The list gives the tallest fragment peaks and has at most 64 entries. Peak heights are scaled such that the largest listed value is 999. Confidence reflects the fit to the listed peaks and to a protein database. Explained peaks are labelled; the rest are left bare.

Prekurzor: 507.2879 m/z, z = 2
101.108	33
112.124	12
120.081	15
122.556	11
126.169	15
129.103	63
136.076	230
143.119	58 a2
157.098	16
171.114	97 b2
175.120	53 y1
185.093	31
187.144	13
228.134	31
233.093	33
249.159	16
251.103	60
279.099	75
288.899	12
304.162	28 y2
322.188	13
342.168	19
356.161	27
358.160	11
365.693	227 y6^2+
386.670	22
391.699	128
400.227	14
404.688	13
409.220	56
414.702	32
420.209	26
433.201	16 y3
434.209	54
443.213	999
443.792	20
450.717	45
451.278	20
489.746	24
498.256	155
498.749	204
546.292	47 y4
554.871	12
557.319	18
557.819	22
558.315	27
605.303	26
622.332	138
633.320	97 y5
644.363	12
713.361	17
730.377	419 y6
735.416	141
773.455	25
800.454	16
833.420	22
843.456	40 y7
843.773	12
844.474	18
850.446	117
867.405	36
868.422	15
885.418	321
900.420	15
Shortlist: {"GLLPSLEER": "99%"}
Mass error: +5.9 ppm
Bonds covered: 7 of 8
Protein: Diphosphate--fructose-6-phosphate 1-phosphotransferase (C3Y92_15425, A0A4P6HPC6)
Measured neutral mass: 1012.561 Da

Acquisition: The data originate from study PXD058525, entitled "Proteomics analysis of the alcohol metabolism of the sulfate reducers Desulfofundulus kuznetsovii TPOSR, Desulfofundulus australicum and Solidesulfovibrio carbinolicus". Proteolytic enzyme: trypsin. Instrument: Orbitrap Exploris 480 (fragmentation by HCD).